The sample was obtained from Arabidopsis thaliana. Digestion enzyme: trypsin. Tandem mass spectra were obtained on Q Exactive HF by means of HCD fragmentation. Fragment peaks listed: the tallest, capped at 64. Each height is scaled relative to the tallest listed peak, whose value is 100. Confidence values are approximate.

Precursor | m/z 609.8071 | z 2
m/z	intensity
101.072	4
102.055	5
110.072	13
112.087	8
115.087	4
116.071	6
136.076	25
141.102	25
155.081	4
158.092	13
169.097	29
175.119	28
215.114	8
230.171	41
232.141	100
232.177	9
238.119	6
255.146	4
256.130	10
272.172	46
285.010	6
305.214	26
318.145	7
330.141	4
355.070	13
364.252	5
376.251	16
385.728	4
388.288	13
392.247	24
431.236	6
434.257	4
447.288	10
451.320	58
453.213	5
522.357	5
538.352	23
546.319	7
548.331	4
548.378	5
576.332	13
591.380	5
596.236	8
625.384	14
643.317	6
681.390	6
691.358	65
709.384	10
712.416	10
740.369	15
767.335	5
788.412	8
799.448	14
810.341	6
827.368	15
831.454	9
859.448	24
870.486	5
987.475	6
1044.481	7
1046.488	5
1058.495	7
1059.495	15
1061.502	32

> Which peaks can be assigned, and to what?
y1 = 175.119 | y2 = 232.141 | y7 = 827.368 | b1 = 392.247 | b3 = 546.319 | b4 = 709.384 | b6 = 987.475 | y1-NH3 = 158.092 | y2-NH3 = 215.114 | y3-NH3 = 330.141 | y7-NH3 = 810.341 | a1 = 364.252 | a4 = 681.390 | internal-PGY = 318.145 | internal-PGYYD = 596.236 | immonium R-NH3 = 112.087 | immonium Y = 136.076 | cleaved tag = 305.214

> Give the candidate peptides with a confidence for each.
(tmtpro)-SPGYYDGR (near certain)

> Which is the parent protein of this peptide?
Ribulose bisphosphate carboxylase small subunit 1A, chloroplastic (RBCS-1A, P10795), residues 113 to 120.

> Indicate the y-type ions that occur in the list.
y1, y2 and y7.